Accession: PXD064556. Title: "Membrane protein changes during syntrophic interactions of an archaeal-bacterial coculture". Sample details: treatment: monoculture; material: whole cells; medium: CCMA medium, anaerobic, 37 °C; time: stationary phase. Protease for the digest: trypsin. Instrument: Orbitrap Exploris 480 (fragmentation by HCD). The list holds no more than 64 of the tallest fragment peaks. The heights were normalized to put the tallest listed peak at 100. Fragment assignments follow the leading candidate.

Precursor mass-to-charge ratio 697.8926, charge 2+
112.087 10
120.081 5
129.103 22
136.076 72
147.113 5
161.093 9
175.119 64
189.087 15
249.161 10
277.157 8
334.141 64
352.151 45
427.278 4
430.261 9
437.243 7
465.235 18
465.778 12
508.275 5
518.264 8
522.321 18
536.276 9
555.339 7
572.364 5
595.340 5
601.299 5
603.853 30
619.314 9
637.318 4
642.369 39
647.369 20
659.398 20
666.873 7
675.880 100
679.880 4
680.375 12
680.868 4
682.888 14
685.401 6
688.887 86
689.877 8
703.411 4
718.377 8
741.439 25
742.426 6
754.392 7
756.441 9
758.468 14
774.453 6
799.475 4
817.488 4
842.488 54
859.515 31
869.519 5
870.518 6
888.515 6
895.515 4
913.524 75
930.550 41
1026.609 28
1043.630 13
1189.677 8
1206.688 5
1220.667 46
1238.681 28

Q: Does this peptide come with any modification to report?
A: The answer is no.

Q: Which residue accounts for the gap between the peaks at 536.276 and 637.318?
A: Peak-to-peak difference 101.042; matches threonine (T), residue mass 101.048.

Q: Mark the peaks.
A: 175.119 is y1 | 572.364 is y4 | 659.398 is y5 | 758.468 is y6 | 859.515 is y7 | 430.261 is y7 2+ | 930.550 is y8 | 465.778 is y8 2+ | 1043.630 is y9 | 522.321 is y9 2+ | 1206.688 is y10 | 603.853 is y10 2+ | 647.369 is y11 2+ | 189.087 is b2 | 352.151 is b3 | 465.235 is b4 | 536.276 is b5 | 637.318 is b6 | 1220.667 is b11 | 427.278 is y3-NH3 | 555.339 is y4-NH3 | 642.369 is y5-NH3 | 741.439 is y6-NH3 | 842.488 is y7-NH3 | 913.524 is y8-NH3 | 1026.609 is y9-NH3 | 1189.677 is y10-NH3 | 595.340 is y10-NH3 2+ | 334.141 is b3-H2O | 518.264 is b5-H2O | 619.314 is b6-H2O | 718.377 is b7-H2O | 161.093 is a2 | 437.243 is a4 | 508.275 is a5 | 688.887 is parent-H2O 2+ | 249.161 is internal-YL-CO | 277.157 is internal-YL | 112.087 is imm(R-NH3) | 136.076 is imm(Y)

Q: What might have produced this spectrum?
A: TSYLATVSQLRR
Posterior probability: 99%

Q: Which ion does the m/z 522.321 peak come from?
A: The identity of the m/z 522.321 peak is y9 2+: the last 9 residues (LATVSQLRR), charge 2+.

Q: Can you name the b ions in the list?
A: b2, b3, b4, b5, b6 and b11.